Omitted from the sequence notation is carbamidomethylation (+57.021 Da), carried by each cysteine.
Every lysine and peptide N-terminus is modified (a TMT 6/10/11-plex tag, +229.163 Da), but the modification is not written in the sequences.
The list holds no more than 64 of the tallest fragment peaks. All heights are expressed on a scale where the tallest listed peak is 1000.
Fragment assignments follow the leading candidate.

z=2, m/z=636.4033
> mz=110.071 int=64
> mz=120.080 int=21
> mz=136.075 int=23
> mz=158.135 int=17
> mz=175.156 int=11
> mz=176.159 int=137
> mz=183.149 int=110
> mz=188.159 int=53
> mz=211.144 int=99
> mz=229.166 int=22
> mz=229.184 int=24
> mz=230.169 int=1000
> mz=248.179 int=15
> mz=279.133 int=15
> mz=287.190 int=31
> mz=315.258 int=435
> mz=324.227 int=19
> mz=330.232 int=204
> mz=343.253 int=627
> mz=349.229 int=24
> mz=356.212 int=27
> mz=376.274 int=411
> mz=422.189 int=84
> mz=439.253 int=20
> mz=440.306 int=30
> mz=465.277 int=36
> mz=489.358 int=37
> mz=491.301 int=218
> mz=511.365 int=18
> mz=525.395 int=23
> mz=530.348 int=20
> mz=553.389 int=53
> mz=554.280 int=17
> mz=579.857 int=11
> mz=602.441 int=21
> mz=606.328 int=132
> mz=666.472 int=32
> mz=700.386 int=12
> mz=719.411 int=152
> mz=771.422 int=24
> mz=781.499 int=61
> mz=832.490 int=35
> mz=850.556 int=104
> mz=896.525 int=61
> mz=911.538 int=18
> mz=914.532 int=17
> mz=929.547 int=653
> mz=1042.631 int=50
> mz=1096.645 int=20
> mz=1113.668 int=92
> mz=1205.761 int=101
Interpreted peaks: {"183.149": "internal-PI-CO", "211.144": "internal-PI", "230.169": "whole tag", "315.258": "a_1", "324.227": "internal-PII", "343.253": "b_1", "376.274": "y_1", "439.253": "internal-PIID", "440.306": "b_2", "465.277": "y_6++", "491.301": "y_2", "525.395": "a_3", "553.389": "b_3", "554.280": "internal-PIIDD", "606.328": "y_3", "666.472": "b_4", "719.411": "y_4", "781.499": "b_5", "832.490": "y_5", "896.525": "b_6", "911.538": "y_6-H2O", "929.547": "y_6"}
Candidate: LPIIDDK
Probability correct: 0.99
Lower-ranked matches: -
Modifications: only the fixed ones
Calculated monoisotopic mass: 1270.7902 Da
Error: +1.4 ppm
Bonds covered: 6 of 6
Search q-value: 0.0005
Species: Nematostella vectensis
Order not fixed by the main ion series: none

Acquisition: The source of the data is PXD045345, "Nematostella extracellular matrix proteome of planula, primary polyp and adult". Source species: Nematostella vectensis. Recorded for this sample: material: decellularized mesoglea (extracellular matrix). Proteins were digested with trypsin. Tandem mass spectra were obtained on Q Exactive.